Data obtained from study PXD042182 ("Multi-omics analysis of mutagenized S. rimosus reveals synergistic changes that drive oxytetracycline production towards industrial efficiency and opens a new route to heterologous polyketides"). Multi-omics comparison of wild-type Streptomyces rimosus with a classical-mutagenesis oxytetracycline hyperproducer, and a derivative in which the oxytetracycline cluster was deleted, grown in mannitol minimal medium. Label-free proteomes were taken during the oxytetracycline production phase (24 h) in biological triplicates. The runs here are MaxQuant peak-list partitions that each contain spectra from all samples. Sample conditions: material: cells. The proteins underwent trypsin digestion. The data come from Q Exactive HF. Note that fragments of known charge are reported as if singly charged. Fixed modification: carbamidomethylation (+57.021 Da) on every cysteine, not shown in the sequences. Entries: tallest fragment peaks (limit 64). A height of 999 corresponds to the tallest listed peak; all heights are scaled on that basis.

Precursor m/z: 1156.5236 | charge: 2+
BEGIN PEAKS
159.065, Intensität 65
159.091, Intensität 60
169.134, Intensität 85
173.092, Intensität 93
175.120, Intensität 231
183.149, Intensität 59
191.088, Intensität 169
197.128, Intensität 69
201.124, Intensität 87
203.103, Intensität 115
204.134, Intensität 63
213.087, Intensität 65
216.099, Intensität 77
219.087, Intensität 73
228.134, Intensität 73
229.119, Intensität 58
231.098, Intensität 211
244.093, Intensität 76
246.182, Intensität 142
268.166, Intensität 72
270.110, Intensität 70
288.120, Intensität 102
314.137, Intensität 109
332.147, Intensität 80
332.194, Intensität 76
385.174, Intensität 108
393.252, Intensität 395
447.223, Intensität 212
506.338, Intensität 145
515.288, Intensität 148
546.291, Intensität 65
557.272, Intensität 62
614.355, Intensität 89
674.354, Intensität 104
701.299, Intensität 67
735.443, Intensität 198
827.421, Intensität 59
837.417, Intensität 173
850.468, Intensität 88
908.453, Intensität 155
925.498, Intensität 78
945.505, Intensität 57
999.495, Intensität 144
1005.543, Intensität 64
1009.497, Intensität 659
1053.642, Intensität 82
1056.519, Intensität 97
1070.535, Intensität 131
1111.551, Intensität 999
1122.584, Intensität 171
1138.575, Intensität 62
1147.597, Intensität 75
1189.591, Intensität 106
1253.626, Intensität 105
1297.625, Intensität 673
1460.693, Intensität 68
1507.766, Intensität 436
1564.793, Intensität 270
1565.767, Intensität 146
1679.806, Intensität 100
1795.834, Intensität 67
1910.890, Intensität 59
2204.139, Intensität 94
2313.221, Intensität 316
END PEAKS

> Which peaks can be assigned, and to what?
{"y(2)": 246.182, "y(3)": 393.252, "y(4)": 506.338, "y(6)": 735.443, "y(7)": 850.468, "y(9)": 1111.551, "y(10)": 1297.625, "y(12)": 1507.766, "y(13)": 1564.793, "y(14)": 1679.806, "b(2)": 231.098, "b(3)": 332.147, "b(2)-H2O": 213.087, "b(3)-H2O": 314.137, "b(4)-H2O": 385.174, "a(2)": 203.103, "int TA": 173.092, "int GPL": 268.166, "int DGP": 270.110, "int TAD": 288.120, "immonium W": 159.091}

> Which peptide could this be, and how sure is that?
TETADDDGPLWTCDTQIFVK
ID confidence: near certain, 99%
Could also be: none

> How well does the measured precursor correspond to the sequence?
The calculated m/z is 1156.5230, so the error is +0.5 ppm.

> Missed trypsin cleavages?
There are none.

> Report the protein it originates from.
(R)-specific enoyl-CoA hydratase (phaJ, A0ABY3Z7S0), residues 125 to 144.

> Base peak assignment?
Peak at m/z 1111.551, assigned y(9): the last 9 residues (TCDTQIFVK), charge 1+.